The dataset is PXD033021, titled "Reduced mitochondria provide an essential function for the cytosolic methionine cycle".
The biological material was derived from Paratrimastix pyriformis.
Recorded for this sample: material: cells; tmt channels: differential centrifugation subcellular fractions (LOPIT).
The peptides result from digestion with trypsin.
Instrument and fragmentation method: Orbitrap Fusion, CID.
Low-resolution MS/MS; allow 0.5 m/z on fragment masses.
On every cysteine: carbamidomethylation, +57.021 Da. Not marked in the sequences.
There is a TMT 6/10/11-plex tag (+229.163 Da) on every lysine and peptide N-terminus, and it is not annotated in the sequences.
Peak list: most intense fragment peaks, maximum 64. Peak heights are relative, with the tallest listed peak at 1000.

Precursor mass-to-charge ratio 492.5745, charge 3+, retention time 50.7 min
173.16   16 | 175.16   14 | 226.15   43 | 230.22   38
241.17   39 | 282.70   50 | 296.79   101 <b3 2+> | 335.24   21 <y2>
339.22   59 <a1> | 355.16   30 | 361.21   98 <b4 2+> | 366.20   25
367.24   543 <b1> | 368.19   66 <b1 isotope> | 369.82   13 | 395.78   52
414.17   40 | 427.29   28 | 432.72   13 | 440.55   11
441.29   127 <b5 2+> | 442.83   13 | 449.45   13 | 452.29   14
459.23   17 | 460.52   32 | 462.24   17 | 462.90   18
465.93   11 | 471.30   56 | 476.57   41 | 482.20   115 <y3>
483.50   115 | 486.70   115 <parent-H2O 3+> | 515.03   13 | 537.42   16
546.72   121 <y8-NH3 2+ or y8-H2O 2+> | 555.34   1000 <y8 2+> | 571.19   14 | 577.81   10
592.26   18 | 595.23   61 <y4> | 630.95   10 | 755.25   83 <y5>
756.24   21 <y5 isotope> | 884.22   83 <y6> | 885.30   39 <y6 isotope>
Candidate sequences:
  HPQECIFCR: firm
Modifications: only the fixed ones
Mass error: +0.3 ppm
Bond coverage: 6 of 8
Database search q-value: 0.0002
Precursor neutral mass: 1474.702 Da
Order not fixed by the main ion series: P2-Q3, C8-R9